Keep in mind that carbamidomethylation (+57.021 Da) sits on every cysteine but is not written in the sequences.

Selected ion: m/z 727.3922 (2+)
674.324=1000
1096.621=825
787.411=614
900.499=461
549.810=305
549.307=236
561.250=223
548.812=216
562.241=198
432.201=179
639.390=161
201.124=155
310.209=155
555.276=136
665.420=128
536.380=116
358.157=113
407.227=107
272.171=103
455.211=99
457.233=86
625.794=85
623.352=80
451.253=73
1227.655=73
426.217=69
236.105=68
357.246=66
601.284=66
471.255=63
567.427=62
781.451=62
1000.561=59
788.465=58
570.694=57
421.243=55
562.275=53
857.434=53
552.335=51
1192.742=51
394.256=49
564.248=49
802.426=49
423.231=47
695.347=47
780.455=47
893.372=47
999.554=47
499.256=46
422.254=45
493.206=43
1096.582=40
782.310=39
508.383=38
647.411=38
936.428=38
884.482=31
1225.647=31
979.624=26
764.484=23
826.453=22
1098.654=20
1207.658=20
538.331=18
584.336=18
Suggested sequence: DLEPVLLIECPR
P(correct): 99%
Alternative assignments: none
Modified residues: only the fixed ones | Monoisotopic mass: 1452.7647 Da | Mass error: +3.6 ppm | Share of listed intensity explained: 59% | Cleavages seen: 9 of 11 | Protein match: Protein-export protein SecB (secB, B8GW20) | Observed mass: 1452.770 Da
Ion assignments:
| m/z | ion |
|---|---|
| 674.324 | y5 |
| 1096.621 | y9 |
| 787.411 | y6 |
| 900.499 | y7 |
| 561.250 | y4 |
| 548.812 | y9++ |
| 432.201 | y3 |
| 201.124 | a2 |
| 310.209 | internal PVL |
| 665.420 | internal PVLLIE |
| 536.380 | internal PVLLI |
| 358.157 | b3 |
| 272.171 | y2 |
| 455.211 | b4 |
| 1000.561 | y8 isotope |
| 780.455 | b7 |
| 999.554 | y8 |
| 1225.647 | y10 |
| 1207.658 | y10-H2O |

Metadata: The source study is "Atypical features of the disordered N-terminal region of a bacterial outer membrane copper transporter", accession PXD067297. The sample analysed here came from Caulobacter vibrioides NA1000. Sample conditions: strain: NA1000; medium: PYE. Proteolysis was carried out with trypsin. The instrument used was timsTOF Pro.